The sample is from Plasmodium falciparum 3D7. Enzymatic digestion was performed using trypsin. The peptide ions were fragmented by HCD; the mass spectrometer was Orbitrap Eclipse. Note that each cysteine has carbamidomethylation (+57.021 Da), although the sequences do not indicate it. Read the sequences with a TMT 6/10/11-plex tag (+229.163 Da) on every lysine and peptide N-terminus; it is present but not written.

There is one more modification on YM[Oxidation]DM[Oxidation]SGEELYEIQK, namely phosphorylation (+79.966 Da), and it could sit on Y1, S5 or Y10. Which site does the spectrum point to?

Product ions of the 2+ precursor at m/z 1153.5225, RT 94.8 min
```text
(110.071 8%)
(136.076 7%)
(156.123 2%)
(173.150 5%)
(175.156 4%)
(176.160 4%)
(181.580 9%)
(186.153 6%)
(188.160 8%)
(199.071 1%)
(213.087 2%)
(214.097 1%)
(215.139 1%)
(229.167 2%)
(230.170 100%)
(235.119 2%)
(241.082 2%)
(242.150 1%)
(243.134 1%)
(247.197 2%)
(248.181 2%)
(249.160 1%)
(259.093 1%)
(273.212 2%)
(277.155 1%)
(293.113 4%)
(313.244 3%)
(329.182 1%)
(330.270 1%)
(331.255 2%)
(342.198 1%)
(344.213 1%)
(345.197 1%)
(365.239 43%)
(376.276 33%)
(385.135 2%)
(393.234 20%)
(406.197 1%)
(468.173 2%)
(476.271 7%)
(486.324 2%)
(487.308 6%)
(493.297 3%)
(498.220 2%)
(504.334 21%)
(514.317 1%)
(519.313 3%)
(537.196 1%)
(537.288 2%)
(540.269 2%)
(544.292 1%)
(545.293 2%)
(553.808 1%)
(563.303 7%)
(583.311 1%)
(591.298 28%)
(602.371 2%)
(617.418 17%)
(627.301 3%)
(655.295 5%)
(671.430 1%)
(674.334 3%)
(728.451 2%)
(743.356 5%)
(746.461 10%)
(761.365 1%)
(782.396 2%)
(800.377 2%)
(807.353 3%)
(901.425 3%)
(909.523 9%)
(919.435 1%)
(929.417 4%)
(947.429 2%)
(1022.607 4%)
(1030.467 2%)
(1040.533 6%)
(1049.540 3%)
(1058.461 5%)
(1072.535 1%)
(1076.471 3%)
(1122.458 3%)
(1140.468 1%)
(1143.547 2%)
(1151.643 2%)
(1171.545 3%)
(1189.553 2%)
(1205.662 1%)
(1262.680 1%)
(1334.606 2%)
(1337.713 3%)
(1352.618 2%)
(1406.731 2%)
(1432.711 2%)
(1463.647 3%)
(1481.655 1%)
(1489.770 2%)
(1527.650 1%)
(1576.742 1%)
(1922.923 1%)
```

The modification must be on S5, not on Y1, to fit b1+ at 393.234, b2+ at 540.269 and b3+ at 655.295. Localization to S5 is in line with y5+ at 909.523, y6+ at 1022.607 and y9+ at 1337.713; localization to Y10 is not. The answer is S5, corresponding to YM[Oxidation]DM[Oxidation]S[Phospho]GEELYEIQK.

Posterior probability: 99%
Identified fragments: 230.170 intact tag, 365.239 a1+, 376.276 y1+, 591.298 b3-CH4SO+, 504.334 y2+, 393.234 b1+, 617.418 y3+, 746.461 y4+, 909.523 y5+, 476.271 b2-CH4SO+, 136.076 imm(Y), 487.308 y2-NH3+, 655.295 b3+, 1022.607 y6+, 627.301 a3+, 1337.713 y9+, 728.451 y4-H2O+, 1151.643 y7+, 486.324 y2-H2O+, 540.269 b2+, 1406.731 y10-H3PO4+, 1262.680 y8-H2O+, 406.197 internal ELY